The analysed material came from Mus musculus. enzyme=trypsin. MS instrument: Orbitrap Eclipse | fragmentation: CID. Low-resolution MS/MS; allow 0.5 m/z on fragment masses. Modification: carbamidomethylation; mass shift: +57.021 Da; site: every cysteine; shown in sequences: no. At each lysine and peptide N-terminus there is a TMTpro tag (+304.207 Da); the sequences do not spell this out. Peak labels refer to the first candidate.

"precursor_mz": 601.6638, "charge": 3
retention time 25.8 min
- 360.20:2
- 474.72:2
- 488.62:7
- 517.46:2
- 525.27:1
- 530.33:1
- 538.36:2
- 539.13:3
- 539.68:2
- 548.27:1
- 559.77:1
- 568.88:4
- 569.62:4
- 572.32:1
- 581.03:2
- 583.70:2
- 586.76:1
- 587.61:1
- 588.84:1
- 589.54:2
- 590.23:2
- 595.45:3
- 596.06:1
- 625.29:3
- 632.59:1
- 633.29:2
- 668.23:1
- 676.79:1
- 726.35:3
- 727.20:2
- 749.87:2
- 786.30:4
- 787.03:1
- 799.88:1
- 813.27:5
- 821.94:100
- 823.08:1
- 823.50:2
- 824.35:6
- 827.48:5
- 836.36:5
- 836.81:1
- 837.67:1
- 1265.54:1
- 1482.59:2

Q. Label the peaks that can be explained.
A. 538.36 is y2; 625.29 is y3; 726.35 is y4; 827.48 is y5; 590.23 is b2; 488.62 is b5++; 539.13 is b6++; 589.54 is b7++; 1265.54 is b8; 727.20 is y4 iso1

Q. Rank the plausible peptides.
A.
1) REEQETTSSK - 0.99

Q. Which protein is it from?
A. Nucleoprotein TPR (Tpr, F6ZDS4), residues 640 to 649.